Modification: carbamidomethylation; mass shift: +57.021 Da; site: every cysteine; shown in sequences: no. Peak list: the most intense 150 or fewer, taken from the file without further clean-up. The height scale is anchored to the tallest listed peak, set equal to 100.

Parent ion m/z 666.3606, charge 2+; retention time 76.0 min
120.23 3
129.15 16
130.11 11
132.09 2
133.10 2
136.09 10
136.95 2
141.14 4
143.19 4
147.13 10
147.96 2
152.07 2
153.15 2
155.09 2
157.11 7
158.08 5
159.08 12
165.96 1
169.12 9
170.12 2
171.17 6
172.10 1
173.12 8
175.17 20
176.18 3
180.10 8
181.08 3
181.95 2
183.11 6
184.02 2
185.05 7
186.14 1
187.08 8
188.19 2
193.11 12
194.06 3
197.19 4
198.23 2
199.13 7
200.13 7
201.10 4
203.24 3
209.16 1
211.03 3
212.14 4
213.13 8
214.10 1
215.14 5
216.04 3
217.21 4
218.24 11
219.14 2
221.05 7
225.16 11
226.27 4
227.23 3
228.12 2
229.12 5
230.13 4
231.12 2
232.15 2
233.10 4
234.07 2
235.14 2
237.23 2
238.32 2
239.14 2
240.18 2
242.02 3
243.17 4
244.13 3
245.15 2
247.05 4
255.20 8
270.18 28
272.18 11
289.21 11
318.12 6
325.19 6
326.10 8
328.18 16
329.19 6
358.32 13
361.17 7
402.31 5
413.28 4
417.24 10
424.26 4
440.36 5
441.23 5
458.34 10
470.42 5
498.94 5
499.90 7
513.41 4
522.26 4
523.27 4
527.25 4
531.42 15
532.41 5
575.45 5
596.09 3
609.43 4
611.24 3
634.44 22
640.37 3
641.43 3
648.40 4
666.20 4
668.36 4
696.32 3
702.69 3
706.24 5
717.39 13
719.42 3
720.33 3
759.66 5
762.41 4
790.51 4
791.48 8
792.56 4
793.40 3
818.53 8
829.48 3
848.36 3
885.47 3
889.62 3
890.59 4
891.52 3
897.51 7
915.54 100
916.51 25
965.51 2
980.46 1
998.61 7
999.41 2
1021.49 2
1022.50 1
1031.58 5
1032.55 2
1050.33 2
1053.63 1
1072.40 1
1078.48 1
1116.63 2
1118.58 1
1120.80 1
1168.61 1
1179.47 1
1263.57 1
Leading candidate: VGLM[Oxidation]PTWGLSVR (confidence 99%)
Monoisotopic mass: 1330.7067 Da; Precursor error: -0.1 ppm; Matched intensity: 32%; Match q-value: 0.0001; Precursor neutral mass: 1330.707 Da; Order not shown by the fragments: V1-L3, G8-L9, S10-V11
Peak annotations: y(1) (175.17), y(3) (361.17), y(5) (531.42), y(6) (717.39), y(7) (818.53), y(8) (915.54), y(8)++ (458.34), b(3) (270.18), b(4) (417.24), y(8)-H2O (897.51), a(2) (129.15), W immonium (159.08), y(5) iso1 (532.41), y(8) iso1 (916.51)

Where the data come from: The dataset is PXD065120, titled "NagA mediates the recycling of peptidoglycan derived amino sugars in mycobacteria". Taxonomy: Mycolicibacterium smegmatis. Sample details: material: whole cells; medium: Middlebrook 7H9; time: mid-exponential phase (OD600 0.8); genotype: nagA deletion mutant. The digest was prepared with trypsin. Acquired on Orbitrap Fusion. Fragment masses are of low resolution, good to about 0.5 m/z.